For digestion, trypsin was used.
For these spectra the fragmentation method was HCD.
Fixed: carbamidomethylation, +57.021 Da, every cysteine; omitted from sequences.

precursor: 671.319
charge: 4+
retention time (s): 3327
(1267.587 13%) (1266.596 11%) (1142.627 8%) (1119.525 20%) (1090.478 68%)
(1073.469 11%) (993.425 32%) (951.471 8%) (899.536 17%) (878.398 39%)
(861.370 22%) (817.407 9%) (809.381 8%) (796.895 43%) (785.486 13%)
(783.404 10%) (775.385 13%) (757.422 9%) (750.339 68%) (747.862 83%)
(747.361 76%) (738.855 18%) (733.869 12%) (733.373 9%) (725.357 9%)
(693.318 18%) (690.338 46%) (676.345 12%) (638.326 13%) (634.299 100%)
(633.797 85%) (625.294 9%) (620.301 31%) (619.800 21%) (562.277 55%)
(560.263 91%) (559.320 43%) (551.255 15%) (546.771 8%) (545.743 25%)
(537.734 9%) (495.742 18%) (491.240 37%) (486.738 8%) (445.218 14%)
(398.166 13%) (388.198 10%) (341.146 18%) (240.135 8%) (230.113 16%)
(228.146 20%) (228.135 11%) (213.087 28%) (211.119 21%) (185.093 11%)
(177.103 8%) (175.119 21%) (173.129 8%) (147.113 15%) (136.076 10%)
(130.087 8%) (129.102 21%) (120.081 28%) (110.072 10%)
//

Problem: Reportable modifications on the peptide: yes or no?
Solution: No modification to report.

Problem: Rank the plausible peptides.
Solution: ARPPSEHNTEFLNVPDQGMAGMQR
Estimated probability: 0.99

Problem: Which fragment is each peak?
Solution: 110.072 -> immonium H, 120.081 -> immonium F, 175.119 -> y1, 185.093 -> int. PS, 211.119 -> b2-NH3, 213.087 -> int. PD, 228.135 -> int. LN, 228.146 -> b2, 341.146 -> int. PDQ, 388.198 -> b7++, 398.166 -> int. PDQG, 445.218 -> b8++, 486.738 -> b9-H2O++, 491.240 -> y4, 495.742 -> b9++, 545.743 -> y10++, 551.255 -> b10-H2O++, 560.263 -> b10++, 562.277 -> y5, 633.797 -> b11++, 634.299 -> b11++ isotope, 638.326 -> b6, 690.338 -> b12++, 693.318 -> y6, 738.855 -> b13-NH3++, 747.361 -> b13++, 747.862 -> b13++ isotope, 750.339 -> y7, 775.385 -> b7, 796.895 -> b14++, 861.370 -> y8-NH3, 878.398 -> y8, 993.425 -> y9, 1090.478 -> y10, 1119.525 -> b10, 1266.596 -> b11

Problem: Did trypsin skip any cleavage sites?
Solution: There are none.

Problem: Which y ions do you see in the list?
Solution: y1, y4, y5, y6, y7, y8, y9 and y10.